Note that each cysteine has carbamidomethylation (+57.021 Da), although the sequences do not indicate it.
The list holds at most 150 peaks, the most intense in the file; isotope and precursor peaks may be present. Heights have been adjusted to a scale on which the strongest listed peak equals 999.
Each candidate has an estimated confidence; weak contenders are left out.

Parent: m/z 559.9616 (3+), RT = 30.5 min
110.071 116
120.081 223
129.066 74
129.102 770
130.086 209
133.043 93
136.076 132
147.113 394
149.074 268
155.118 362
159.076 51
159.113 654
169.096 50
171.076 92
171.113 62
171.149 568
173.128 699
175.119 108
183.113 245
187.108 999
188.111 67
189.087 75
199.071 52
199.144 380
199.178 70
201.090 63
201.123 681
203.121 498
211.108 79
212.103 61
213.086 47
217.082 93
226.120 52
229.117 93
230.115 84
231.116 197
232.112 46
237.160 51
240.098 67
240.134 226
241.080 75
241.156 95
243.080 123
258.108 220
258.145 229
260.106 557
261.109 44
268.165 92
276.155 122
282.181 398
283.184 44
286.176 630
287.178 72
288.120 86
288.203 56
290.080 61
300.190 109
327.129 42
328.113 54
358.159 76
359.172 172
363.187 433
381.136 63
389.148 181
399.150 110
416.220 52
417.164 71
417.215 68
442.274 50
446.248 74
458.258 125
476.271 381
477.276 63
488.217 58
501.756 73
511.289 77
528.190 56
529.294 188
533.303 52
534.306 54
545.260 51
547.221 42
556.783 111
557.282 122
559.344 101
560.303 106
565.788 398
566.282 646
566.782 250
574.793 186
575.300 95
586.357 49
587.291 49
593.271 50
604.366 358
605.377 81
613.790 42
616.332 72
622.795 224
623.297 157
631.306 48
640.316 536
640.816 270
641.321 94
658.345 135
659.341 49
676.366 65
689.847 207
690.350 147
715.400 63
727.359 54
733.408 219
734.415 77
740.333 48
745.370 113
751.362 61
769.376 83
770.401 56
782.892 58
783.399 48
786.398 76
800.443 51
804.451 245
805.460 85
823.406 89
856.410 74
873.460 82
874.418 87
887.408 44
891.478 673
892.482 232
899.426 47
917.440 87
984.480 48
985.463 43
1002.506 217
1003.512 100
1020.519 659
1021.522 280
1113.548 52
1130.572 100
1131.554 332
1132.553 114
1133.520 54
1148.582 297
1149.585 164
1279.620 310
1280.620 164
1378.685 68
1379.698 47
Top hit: ISVVMQESAEKLSEK - secure
Modifications: none; Chemical formula: C71H124N18O26S; Calculated mass: 1676.8655 Da; Cleavages seen: 14 of 14; Neutral mass: 1676.863 Da; Order taken from the database: none
Peak labels:
- y1-H2O, 129.102
- y1-NH3, 130.086
- y1, 147.113
- internal-SA, 159.076
- internal-SV-CO, 159.113
- internal-SV-H2O, 169.096
- internal-VV-CO, 171.149
- a2, 173.128
- b2-H2O, 183.113
- internal-SV, 187.108
- internal-SV iso1, 188.111
- internal-ES-CO, 189.087
- internal-ES-H2O, 199.071
- internal-VV, 199.144
- b2, 201.123
- internal-VM-CO, 203.121
- internal-ES, 217.082
- internal-QE-CO, 230.115
- internal-VM, 231.116
- internal-MQ-CO, 232.112
- internal-QE-H2O, 240.098
- internal-QE, 258.108
- y2-H2O, 258.145
- internal-MQ, 260.106
- internal-MQ iso1, 261.109
- internal-SVV-H2O, 268.165
- y2, 276.155
- b3-H2O, 282.181
- b3-H2O iso1, 283.184
- internal-SVV, 286.176
- internal-SVV iso1, 287.178
- internal-ESA, 288.120
- b3, 300.190
- internal-VMQ, 359.172
- y3, 363.187
- internal-MQE, 389.148
- internal-ESAE, 417.164
- internal-SVVM, 417.215
- y4-H2O, 458.258
- y4, 476.271
- y4 iso1, 477.276
- internal-VMQE, 488.217
- y9-H2O 2+, 501.756
- y10-H2O 2+, 565.788
- y10-NH3 2+, 566.282
- y10-NH3 2+ iso1, 566.782
- y10 2+, 574.793
- y10 2+ iso1, 575.300
- y5-H2O, 586.357
- y5, 604.366
- y11-H2O 2+, 631.306
- y11 2+, 640.316
- y11 2+ iso1, 640.816
- y11 2+ iso2, 641.321
- b12 2+, 658.345
- y12 2+, 689.847
- y12 2+ iso1, 690.350
- y6-H2O, 715.400
- y6, 733.408
- y6 iso1, 734.415
- y14 2+, 782.892
- y14 2+ iso1, 783.399
- y7, 804.451
- y7 iso1, 805.460
- y8-H2O, 873.460
- y8, 891.478
- y8 iso1, 892.482
- y9-H2O, 1002.506
- y9-H2O iso1, 1003.512
- y9, 1020.519
- y9 iso1, 1021.522
- y10-H2O, 1130.572
- y10-NH3, 1131.554
- y10-NH3 iso1, 1132.553
- y10, 1148.582
- y10 iso1, 1149.585
- y11, 1279.620
- y11 iso1, 1280.620
- y12, 1378.685
- y12 iso1, 1379.698

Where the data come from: Recorded for this sample: run type: standard. Fragmented by HCD. No biological sample was used; the peptides were synthesised.